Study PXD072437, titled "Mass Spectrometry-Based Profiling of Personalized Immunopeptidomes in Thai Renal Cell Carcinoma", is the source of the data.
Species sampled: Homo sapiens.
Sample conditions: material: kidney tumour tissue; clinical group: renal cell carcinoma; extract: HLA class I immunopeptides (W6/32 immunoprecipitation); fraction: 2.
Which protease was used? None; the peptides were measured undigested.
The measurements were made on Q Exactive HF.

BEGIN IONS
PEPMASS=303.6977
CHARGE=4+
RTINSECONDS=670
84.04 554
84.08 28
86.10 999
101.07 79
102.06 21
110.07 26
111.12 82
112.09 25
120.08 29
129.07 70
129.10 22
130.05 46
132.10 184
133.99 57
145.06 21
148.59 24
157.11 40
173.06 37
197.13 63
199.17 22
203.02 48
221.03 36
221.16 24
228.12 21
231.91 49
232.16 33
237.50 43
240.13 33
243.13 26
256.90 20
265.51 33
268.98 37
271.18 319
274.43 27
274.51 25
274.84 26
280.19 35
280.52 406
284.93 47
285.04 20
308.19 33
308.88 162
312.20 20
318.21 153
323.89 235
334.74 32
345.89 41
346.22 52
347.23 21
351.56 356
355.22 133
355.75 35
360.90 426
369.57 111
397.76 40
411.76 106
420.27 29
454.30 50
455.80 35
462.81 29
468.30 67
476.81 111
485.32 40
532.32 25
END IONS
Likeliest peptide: RRKLRELQL, probability 50% or RRKIRELQL, probability 50%
Precursor neutral mass: 1210.762 Da
Fragment ions, taking the likeliest candidate: 86.10: immonium L/I; 84.04: immonium E-H2O; 360.90: b8+++; 280.52: b6+++; 132.10: y1; 318.21: b7+++; 476.81: b7++; 411.76: b6-NH3++; 101.07: immonium Q; 468.30: b7-NH3++; 237.50: b5+++; 157.11: b2++; 355.75: b5++; 420.27: b6++; 84.08: immonium K-NH3; 243.13: y2-NH3; 532.32: b8-NH3++; 112.09: immonium R-NH3; 221.16: b3++; 148.59: b2-NH3++; 347.23: b5-NH3++; 102.06: immonium E